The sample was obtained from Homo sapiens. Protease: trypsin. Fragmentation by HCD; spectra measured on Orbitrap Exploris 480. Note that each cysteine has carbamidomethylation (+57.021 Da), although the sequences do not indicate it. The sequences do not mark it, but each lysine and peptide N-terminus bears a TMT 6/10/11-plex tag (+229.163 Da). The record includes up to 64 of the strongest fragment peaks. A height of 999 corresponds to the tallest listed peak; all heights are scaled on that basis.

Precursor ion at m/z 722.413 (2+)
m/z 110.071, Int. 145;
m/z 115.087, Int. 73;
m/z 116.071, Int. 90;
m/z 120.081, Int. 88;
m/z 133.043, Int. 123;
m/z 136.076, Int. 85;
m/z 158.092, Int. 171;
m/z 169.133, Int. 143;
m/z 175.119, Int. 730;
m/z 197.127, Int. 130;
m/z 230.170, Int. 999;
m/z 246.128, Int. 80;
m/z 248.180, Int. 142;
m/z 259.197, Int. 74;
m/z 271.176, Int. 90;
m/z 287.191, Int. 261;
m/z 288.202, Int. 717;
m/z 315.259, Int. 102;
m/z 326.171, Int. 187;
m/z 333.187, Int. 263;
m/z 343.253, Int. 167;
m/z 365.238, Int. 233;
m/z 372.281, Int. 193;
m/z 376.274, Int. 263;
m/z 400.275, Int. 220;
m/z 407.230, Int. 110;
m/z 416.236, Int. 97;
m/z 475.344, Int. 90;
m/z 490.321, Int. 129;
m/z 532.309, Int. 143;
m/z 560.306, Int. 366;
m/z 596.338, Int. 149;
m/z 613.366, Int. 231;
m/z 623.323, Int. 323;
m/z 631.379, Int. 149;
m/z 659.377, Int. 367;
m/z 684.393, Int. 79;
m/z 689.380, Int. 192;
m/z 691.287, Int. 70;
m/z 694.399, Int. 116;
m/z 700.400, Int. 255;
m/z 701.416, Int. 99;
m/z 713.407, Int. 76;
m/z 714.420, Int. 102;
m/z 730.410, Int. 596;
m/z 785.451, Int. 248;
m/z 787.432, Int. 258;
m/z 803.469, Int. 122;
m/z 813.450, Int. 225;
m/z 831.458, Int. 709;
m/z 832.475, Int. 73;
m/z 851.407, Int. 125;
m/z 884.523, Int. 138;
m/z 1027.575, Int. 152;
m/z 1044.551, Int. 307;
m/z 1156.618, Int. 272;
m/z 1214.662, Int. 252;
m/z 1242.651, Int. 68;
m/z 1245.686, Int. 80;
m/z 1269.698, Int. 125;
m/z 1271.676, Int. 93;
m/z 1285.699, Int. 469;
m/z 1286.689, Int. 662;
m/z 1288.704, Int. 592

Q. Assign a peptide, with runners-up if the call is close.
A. GLCVATPVQ(+0.98)LR 0.99

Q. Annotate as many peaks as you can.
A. 230.170 whole tag | 175.119 y1 | 288.202 y2 | 831.458 b6 | 730.410 b5 | 659.377 b4 | 560.306 b3 | 1044.551 y9 | 1156.618 b9 | 287.191 b1 | 785.451 y7 | 613.366 y5 | 813.450 b6-H2O | 400.275 b2 | 372.281 a2 | 326.171 internal PVQ(+0.98) | 158.092 y1-NH3 | 1027.575 b8 | 596.338 y5-NH3 | 631.379 a4 | 532.309 a3 | 169.133 internal PV-CO | 884.523 y8 | 197.127 internal PV | 1269.698 b10 | 133.043 immonium C(cam) | 803.469 a6 | 714.420 y6 | 271.176 y2-NH3 | 713.407 precursor-H2O++ | 259.197 a1

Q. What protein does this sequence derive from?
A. Complement C4-A (C4A, P0C0L4), residues 818 to 828 (shared; other genes: 1).